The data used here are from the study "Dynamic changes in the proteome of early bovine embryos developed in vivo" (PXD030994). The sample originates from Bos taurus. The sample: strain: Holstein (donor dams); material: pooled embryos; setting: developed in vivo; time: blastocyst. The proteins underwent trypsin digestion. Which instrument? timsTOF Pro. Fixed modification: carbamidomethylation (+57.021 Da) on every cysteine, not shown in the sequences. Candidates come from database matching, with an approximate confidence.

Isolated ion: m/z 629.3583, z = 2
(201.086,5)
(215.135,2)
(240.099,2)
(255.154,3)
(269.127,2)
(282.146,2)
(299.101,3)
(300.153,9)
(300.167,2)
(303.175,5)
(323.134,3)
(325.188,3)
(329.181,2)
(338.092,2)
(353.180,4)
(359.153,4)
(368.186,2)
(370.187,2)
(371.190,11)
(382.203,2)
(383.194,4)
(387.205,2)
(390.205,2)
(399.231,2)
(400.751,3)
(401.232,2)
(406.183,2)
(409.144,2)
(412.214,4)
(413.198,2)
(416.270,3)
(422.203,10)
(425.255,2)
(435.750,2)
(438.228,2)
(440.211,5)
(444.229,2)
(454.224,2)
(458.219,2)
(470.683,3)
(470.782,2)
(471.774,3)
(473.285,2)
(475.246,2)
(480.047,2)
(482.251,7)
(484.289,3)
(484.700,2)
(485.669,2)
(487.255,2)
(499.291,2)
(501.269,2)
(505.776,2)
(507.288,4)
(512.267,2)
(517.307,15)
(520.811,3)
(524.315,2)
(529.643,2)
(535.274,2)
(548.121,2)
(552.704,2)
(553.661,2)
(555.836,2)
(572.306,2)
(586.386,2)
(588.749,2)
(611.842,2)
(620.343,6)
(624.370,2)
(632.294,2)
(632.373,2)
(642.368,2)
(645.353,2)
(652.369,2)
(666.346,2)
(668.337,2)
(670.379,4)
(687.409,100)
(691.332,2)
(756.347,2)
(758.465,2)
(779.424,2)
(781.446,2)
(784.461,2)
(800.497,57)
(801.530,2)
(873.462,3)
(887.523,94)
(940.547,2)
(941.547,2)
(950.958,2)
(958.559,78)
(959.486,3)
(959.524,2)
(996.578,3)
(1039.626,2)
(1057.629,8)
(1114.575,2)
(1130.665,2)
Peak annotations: b2+ 201.086 | b3-H2O+ 282.146 | b3+ 300.153 | y2+ 303.175 | internal-AVAS 329.181 | b4-H2O+ 353.180 | b4+ 371.190 | y3-NH3+ 399.231 | y7++ 400.751 | y8-NH3++ 435.750 | b5-H2O+ 440.211 | b5+ 458.219 | y9-H2O++ 470.782 | y4-H2O+ 499.291 | y4+ 517.307 | y11-H2O++ 555.836 | y6-NH3+ 670.379 | y6+ 687.409 | y7+ 800.497 | y8+ 887.523 | y9-H2O+ 940.547 | y9-H2O+ iso1 941.547 | y9+ 958.559 | y10-H2O+ 1039.626 | y10+ 1057.629
Suggested sequence: EAVASLGLTLQR
P(correct): 99%
Mods: none
Chemical formula: C54H96N16O18
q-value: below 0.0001
Taxon: Bos taurus
Precursor neutral mass: 1256.702 Da
Stretches of unproven order: E1-A2, G7-L8, T9-L10, Q11-R12